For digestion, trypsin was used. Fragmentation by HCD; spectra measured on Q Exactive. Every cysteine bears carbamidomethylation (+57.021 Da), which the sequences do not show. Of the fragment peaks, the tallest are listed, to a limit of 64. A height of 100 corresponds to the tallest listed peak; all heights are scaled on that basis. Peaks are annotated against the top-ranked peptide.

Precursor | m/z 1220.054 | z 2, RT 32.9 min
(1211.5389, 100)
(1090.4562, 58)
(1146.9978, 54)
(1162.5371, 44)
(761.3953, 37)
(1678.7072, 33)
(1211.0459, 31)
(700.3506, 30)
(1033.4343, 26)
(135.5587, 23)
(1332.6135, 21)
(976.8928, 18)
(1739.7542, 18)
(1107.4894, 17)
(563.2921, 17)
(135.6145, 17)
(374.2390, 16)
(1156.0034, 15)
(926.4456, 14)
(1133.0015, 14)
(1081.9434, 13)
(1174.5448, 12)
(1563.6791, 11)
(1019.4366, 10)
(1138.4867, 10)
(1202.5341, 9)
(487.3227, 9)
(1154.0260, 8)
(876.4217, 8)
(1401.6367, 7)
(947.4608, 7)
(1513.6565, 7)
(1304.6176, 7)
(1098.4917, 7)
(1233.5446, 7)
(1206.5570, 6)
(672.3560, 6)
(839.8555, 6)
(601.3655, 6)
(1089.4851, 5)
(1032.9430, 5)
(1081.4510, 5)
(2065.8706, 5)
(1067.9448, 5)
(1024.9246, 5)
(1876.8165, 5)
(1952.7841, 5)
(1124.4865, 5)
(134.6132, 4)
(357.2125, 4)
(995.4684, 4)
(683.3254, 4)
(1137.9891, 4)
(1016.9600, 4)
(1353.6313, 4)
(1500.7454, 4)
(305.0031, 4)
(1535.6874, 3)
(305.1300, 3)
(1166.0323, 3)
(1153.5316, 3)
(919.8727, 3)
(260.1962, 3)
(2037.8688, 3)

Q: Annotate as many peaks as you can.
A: 260.1962 = y2, 357.2125 = y3-17, 374.2390 = y3, 487.3227 = y4, 563.2921 = b4, 601.3655 = y5, 672.3560 = a5, 683.3254 = b5-17, 700.3506 = b5, 761.3953 = y6, 839.8555 = b13^2+, 876.4217 = y7, 919.8727 = b14^2+, 926.4456 = b7, 947.4608 = y8, 976.8928 = b15^2+, 1016.9600 = y16^2+, 1024.9246 = b16-17^2+, 1033.4343 = b16^2+, 1081.4510 = b17-18^2+, 1081.9434 = b17-17^2+, 1089.4851 = y9-18, 1090.4562 = b17^2+, 1098.4917 = y17^2+, 1107.4894 = y9, 1137.9891 = b18-18^2+, 1138.4867 = b18-17^2+, 1146.9978 = b18^2+, 1153.5316 = y18-18^2+, 1154.0260 = y18-17^2+, 1162.5371 = y18^2+, 1206.5570 = y10, 1211.0459 = parent-18^2+, 1211.5389 = parent-17^2+, 1233.5446 = b9, 1304.6176 = a10, 1332.6135 = b10, 1353.6313 = y11, 1513.6565 = y12, 1535.6874 = a12, 1563.6791 = b12, 1678.7072 = b13, 1739.7542 = y14, 1876.8165 = y15, 1952.7841 = b15, 2037.8688 = a16, 2065.8706 = b16

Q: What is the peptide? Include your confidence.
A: DKYRHPECFVCADCNLNLK
Estimated confidence: 0.99